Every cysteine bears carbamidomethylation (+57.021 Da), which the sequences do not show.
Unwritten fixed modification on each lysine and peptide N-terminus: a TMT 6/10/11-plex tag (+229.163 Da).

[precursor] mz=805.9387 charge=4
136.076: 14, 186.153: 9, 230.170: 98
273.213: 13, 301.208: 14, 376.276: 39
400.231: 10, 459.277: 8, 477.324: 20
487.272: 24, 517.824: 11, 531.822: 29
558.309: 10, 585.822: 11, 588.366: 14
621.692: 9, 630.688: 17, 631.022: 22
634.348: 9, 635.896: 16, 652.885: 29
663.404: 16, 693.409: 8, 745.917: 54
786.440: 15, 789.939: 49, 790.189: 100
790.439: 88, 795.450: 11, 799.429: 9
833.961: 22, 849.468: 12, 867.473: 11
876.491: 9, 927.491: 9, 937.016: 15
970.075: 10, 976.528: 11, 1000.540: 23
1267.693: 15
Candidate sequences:
  AGEAFKLEADVSGRPPPTM(+15.99)EWTK (very high)
Modifications: oxidation on M19; Share of listed intensity explained: 80%; Backbone bonds with an ion: 13 of 22; Protein: Titin (Ttn, A2ASS6); Taxon: Mus musculus; Observed mass: 3219.726 Da
Fragment assignments:
136.076: 14 unknown, 186.153: 9 unknown, 230.170: 98 whole tag
273.213: 13 a1, 301.208: 14 b1, 376.276: 39 y1
400.231: 10 internal VSGR, 459.277: 8 a3, 477.324: 20 y2
487.272: 24 b3, 517.824: 11 unknown, 531.822: 29 b6 2+
558.309: 10 b4, 585.822: 11 unknown, 588.366: 14 b7 2+
621.692: 9 unknown, 630.688: 17 b14 3+, 631.022: 22 b14 3+ isotope
634.348: 9 unknown, 635.896: 16 unknown, 652.885: 29 b8 2+
663.404: 16 y3, 693.409: 8 unknown, 745.917: 54 b10 2+
786.440: 15 b11-H2O 2+, 789.939: 49 precursor-CH4SO 4+, 790.189: 100 precursor-CH4SO 4+ isotope
790.439: 88 precursor-CH4SO 4+ 2nd isotope, 795.450: 11 b11 2+, 799.429: 9 unknown
833.961: 22 unknown, 849.468: 12 unknown, 867.473: 11 b13 2+
876.491: 9 unknown, 927.491: 9 unknown, 937.016: 15 b14-NH3 2+
970.075: 10 unknown, 976.528: 11 y6-CH4SO, 1000.540: 23 unknown
1267.693: 15 y9-CH4SO

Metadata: The sample under study is from Mus musculus. The sample: strain: C57BL/6 background; material: tibialis anterior muscle; health: mixed: healthy and Duchenne muscular dystrophy models; time: 16 weeks of age; multiplexed genotypes: wild type, mdx, mdx52 (3 mice each); fraction: IEF fraction 72. Proteins were proteolysed with trypsin. Setup: Q Exactive, HCD.